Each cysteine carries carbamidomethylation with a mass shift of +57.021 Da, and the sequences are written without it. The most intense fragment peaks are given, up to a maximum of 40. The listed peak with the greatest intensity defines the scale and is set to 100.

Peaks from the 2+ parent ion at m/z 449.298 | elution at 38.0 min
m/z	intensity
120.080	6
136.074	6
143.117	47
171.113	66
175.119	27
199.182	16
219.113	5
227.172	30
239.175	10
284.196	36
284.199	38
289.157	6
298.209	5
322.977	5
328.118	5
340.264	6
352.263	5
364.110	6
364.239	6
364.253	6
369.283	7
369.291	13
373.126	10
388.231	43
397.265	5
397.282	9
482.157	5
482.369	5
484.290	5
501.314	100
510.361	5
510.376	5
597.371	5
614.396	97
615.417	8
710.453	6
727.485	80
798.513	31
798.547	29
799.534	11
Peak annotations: a2+ (143.117); b2+ (171.113); y1+ (175.119); internal LL-CO (199.182); internal LL (227.172); b3+ (284.196); y2+ (289.157); internal ALL (298.209); internal LLL (340.264); y6++ (364.239); a4+ (369.283); y3+ (388.231); b4+ (397.282); a5+ (482.369); y4-NH3+ (484.290); y4+ (501.314); b5+ (510.361); y5-NH3+ (597.371); y5+ (614.396); y6-NH3+ (710.453); y6+ (727.485); y7+ (798.513)
Putative IDs:
1. VALLLVNR [0.99]
Modified residues: none; Elemental formula: C41H76N12O10; Calculated mass: 896.5807 Da; Share of listed intensity explained: 79%; Bonds covered: 7 of 7; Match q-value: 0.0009; Neutral mass: 896.581 Da; Residues the ladder does not order: none

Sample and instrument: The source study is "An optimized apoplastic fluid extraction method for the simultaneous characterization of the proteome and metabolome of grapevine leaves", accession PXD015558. Sample organism: Vitis vinifera. Apoplastic fluid from vacuum-infiltrated leaves; proteins precipitated with ammonium acetate in methanol, separated by 1D gel into two fractions, in-gel trypsin digestion; nanoLC425 Eksigent coupled to a TripleTOF 6600, search against NCBI Vitis vinifera. Recorded for this sample: material: leaf apoplastic fluid; extract: apoplastic proteins, methanol/ammonium acetate precipitated, in-gel trypsin digest. The protease used was trypsin. Instrument | TripleTOF 6600.